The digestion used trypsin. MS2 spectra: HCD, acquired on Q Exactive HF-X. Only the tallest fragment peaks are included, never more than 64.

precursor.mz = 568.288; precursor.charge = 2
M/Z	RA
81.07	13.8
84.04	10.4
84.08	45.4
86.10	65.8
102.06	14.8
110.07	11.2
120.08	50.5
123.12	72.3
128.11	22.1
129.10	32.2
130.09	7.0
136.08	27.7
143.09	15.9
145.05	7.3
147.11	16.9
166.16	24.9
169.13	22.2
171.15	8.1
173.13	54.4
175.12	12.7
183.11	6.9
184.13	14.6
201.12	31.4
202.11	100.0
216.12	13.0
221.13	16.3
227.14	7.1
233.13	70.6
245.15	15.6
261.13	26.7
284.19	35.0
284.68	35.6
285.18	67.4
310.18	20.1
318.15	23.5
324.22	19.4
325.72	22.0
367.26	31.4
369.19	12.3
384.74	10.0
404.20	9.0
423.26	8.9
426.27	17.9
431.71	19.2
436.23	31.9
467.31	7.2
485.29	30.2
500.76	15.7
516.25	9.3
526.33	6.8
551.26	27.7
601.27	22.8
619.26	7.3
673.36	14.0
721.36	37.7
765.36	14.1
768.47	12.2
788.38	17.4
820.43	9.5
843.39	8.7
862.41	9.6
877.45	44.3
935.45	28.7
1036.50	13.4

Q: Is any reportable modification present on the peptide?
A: Modifications to report: none.

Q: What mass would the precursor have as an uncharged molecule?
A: By the relation M = (m/z − 1.00728) × 2, M is 1134.561 Da.

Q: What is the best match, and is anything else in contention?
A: VTFDSYLYK
Confidence: 0.99

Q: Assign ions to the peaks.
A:
84.08 → immonium K-NH3
86.10 → immonium L/I
120.08 → immonium F
129.10 → y(1)-H2O
130.09 → y(1)-NH3
136.08 → immonium Y
147.11 → y(1)
173.13 → a(2)
183.11 → b(2)-H2O
201.12 → b(2)
310.18 → y(2)
423.26 → y(3)
673.36 → y(5)
788.38 → y(6)
935.45 → y(7)
1036.50 → y(8)

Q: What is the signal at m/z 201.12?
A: The annotation at m/z 201.12 is b(2), which stands for the first 2 residues (VT), charge 1+.

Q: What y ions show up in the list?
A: y1, y2, y3, y5, y6, y7 and y8.